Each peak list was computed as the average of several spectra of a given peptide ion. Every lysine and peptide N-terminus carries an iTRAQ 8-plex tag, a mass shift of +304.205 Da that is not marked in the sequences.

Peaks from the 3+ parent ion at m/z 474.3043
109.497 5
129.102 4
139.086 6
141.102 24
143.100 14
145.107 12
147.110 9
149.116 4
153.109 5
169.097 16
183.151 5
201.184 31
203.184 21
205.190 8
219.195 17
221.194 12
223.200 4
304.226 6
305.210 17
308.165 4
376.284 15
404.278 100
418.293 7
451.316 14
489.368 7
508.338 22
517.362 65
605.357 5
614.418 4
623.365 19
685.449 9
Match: VLPALN(deam)GK, firm, 99%
Modifications: deamidation on N6
Share of listed intensity explained: 65%
Cleavages seen: 7 of 7
Protein match: Glyceraldehyde-3-phosphate dehydrogenase GAPC1, cytosolic (GAPC1, P25858)
Organism: Arabidopsis thaliana
Order not fixed by the main ion series: none
Fragment ions:
109.497 5 unknown
129.102 4 unknown
139.086 6 unknown
141.102 24 int PA-28
143.100 14 unknown
145.107 12 unknown
147.110 9 unknown
149.116 4 unknown
153.109 5 unknown
169.097 16 int PA
183.151 5 unknown
201.184 31 unknown
203.184 21 unknown
205.190 8 unknown
219.195 17 unknown
221.194 12 unknown
223.200 4 unknown
304.226 6 unknown
305.210 17 cleaved tag
308.165 4 unknown
376.284 15 a1
404.278 100 b1
418.293 7 unknown
451.316 14 y1
489.368 7 a2
508.338 22 y2
517.362 65 b2
605.357 5 y3-18
614.418 4 b3
623.365 19 y3
685.449 9 b4

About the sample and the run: Derived from Arabidopsis thaliana. Note that fragmentation was by HCD.